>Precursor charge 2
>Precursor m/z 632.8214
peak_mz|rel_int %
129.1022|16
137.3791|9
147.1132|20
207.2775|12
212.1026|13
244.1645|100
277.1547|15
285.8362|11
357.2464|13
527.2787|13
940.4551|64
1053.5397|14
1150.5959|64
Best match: NPLDMQQYKK
Assignment confidence: 0.90
Runners-up: nothing close
Mods: none; Elemental formula: C55H89N15O17S; Calculated mass: 1263.6282 Da; Bonds covered: 4 of 9; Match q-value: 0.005; Protein: Carnitine O-acetyltransferase (LOC113501564, A0A7E5WDR2); Location: 189-198; Organism: Trichoplusia ni; Neutral mass: 1263.628 Da; Order not shown by the fragments: D4-K9
Interpreted peaks:
y1 147.1132
y7 940.4551
y8 1053.5397
y8^2+ 527.2787
y9 1150.5959
b2 212.1026
y1-H2O 129.1022

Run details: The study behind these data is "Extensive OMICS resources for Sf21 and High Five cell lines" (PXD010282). The study's record names Spodoptera frugiperda and Trichoplusia ni. Conditions of this sample: strain: High Five; material: cells; extract: tryptic peptides, high pH reversed-phase prefractionated; method: MaxQuant Andromeda peak list, HCD FTMS. Digested with trypsin. Note that fragments of known charge are reported as if singly charged.